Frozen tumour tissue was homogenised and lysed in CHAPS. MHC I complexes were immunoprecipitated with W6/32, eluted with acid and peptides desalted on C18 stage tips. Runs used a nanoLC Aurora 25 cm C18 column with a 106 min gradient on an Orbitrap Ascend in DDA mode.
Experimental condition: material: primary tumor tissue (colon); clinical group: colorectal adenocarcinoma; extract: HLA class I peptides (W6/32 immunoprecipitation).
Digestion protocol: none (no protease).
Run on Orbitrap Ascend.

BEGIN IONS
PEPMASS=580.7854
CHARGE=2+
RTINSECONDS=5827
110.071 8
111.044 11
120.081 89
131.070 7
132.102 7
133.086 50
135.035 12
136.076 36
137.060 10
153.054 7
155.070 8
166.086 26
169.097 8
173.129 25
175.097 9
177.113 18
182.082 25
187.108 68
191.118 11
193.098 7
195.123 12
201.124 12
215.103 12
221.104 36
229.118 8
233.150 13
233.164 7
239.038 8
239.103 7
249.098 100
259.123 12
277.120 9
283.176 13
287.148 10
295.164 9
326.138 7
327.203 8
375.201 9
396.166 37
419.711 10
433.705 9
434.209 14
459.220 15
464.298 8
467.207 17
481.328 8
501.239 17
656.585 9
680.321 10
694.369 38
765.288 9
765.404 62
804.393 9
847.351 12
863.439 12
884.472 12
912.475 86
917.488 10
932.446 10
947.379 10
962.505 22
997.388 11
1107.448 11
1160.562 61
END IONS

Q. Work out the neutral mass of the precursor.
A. Mass (neutral) 1159.556 Da, computed as (m/z − 1.00728) × 2.

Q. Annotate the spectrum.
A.
| m/z | ion |
|---|---|
| 132.10 | y1 +L |
| 295.16 | y2 +Y |
| 694.37 | y5 +GRW |
| 765.40 | y6 +A |
| 912.48 | y7 +F |
| 249.10 | b2 +(pyro)-QH |
| 396.17 | b3 +F |
| 467.21 | b4 +A |
| 680.32 | b6 +GR |
| 433.71 | b7++ +W |
| 221.10 | a2 |
| 1160.56 | prec |
| 110.07 | H immonium |
| 120.08 | F immonium |
| 136.08 | Y immonium |

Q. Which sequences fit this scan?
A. (pyro)-QHFAGRWYL
Conf.: 99%

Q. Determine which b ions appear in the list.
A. b2, b3, b4, b6 and b7.